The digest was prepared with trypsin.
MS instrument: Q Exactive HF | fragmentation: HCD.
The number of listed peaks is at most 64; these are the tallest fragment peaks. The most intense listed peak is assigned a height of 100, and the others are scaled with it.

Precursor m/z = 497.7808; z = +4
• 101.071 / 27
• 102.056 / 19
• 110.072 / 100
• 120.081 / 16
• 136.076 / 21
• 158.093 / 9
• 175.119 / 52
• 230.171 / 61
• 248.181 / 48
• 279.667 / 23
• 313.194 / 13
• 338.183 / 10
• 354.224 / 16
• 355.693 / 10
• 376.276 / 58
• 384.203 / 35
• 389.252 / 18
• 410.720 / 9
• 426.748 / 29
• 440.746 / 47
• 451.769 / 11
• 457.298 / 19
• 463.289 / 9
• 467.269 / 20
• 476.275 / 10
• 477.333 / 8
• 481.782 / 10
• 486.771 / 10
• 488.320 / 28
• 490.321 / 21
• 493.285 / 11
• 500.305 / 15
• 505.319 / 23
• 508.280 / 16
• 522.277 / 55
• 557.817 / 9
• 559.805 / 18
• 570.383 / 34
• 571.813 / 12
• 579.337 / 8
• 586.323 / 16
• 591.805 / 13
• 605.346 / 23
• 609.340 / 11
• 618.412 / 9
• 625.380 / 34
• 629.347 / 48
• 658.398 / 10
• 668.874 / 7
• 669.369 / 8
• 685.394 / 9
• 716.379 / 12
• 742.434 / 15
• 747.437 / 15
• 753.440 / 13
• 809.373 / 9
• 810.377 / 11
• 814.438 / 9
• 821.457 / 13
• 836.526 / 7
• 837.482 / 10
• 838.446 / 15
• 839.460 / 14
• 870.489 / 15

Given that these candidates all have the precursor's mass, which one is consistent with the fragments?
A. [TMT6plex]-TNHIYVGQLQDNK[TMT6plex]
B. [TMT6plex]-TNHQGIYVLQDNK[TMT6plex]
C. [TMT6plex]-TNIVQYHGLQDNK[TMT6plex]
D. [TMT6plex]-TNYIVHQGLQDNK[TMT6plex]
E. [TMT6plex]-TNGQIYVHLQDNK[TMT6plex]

B fits best. Looking at matched b and y ions, we get 4 for A, 8 for B, 4 for C, 4 for D and 4 for E.

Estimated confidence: 99%
Assignments: 376.276 (y1); 490.321 (y2); 605.346 (y3); 355.693 (b4 2+); 384.203 (b5 2+); 440.746 (b6 2+); 522.277 (b7 2+); 571.813 (b8 2+); 716.379 (y4-NH3); 101.071 (immonium Q); 110.072 (immonium H); 136.076 (immonium Y); 230.171 (intact tag)